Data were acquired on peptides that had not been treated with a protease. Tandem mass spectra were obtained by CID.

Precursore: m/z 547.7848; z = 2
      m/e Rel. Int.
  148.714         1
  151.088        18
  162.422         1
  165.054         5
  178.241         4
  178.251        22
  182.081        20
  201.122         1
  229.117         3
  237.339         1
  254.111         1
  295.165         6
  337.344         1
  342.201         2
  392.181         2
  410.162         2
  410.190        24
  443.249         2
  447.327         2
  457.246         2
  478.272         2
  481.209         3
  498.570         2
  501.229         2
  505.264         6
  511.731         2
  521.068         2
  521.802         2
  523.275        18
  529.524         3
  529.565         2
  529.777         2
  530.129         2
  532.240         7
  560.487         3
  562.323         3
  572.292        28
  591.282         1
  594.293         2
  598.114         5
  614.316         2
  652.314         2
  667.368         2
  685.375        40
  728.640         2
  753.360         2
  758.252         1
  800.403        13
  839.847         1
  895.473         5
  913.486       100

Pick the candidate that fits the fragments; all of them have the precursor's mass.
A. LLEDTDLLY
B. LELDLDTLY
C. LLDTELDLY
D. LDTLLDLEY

(C)
Series b and y, matched ions: 6 for A, 4 for B, 12 for C and 5 for D.

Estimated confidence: 99%
Peak labels: 182.08 = y1, 295.17 = y2, 410.19 = y3, 523.28 = y4, 652.31 = y5, 753.36 = y6, 342.20 = b3, 443.25 = b4, 572.29 = b5, 685.38 = b6, 800.40 = b7, 913.49 = b8, 392.18 = y3-H2O, 505.26 = y4-H2O, 667.37 = b6-H2O, 895.47 = b8-H2O, 201.12 = internal LD-CO, 229.12 = internal LD